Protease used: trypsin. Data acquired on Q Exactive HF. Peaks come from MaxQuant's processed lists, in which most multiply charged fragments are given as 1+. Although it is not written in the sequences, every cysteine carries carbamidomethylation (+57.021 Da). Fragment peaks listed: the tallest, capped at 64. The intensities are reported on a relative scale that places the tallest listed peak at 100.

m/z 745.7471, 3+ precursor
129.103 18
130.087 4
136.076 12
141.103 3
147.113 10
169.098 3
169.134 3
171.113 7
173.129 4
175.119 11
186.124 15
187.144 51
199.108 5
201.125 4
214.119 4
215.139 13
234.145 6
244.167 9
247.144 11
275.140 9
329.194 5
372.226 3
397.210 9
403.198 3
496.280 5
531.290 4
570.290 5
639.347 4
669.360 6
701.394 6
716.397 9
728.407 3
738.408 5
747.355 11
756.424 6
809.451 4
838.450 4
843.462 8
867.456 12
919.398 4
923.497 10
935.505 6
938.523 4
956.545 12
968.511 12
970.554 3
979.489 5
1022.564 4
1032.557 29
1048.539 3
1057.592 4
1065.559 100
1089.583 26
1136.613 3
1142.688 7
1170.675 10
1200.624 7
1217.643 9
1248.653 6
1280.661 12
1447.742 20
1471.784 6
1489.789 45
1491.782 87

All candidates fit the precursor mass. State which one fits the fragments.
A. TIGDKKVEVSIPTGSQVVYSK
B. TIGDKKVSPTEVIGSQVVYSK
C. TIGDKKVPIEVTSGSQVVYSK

Answer: A (TIGDKKVEVSIPTGSQVVYSK). Count the b and y ions that match: 12 for A, 7 for B and 7 for C.

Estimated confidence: secure, 99%
Interpreted peaks: {"129.103": "y1-H2O", "130.087": "y1-NH3", "136.076": "immonium Y", "147.113": "y1", "187.144": "a2", "199.108": "y3++", "215.139": "b2", "234.145": "y2", "244.167": "a3", "372.226": "int(DKK)", "397.210": "y3", "496.280": "y4", "570.290": "int(PTGSQV)", "867.456": "y8", "968.511": "y9", "970.554": "b9", "1048.539": "y10-NH3", "1057.592": "b10", "1065.559": "y10", "1142.688": "a11", "1170.675": "b11", "1248.653": "y12-NH3"}